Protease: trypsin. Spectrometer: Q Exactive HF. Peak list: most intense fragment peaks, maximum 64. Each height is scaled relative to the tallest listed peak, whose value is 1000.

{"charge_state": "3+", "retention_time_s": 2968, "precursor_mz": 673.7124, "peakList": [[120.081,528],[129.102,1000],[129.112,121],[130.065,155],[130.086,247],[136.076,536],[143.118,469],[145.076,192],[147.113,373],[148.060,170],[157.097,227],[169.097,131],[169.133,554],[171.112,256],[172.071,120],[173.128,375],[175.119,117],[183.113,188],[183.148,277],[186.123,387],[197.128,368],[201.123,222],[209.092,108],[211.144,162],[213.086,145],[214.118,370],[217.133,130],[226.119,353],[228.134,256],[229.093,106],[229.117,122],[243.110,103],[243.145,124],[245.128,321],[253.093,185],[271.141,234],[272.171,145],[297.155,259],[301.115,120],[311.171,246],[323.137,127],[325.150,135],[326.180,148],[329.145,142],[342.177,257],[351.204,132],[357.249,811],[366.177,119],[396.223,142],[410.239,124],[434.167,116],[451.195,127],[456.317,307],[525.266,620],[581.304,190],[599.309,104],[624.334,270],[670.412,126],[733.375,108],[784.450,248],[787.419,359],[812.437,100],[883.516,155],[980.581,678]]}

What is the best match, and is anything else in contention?
#1 AGVNVENNKIPVNVDVPIK	secure

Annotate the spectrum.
{"y1-H2O": 129.102, "y1-NH3": 130.086, "y1": 147.113, "b3": 228.134, "int. GVN": 271.141, "int. PVN": 311.171, "b4-NH3": 325.150, "int. NVD": 329.145, "b4": 342.177, "y3": 357.249, "int. PVNV": 410.239, "y4": 456.317, "int. PVNVD": 525.266, "int. PVNVDV": 624.334, "y6": 670.412, "y7": 784.450, "y8": 883.516, "y9": 980.581}

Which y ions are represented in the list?
y1, y3, y4, y6, y7, y8 and y9.

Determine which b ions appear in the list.
b3 and b4.

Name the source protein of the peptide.
Uncharacterized protein (AFUA_4G09310, Q4WPH8, Aspergillus fumigatus), residues 164 to 182.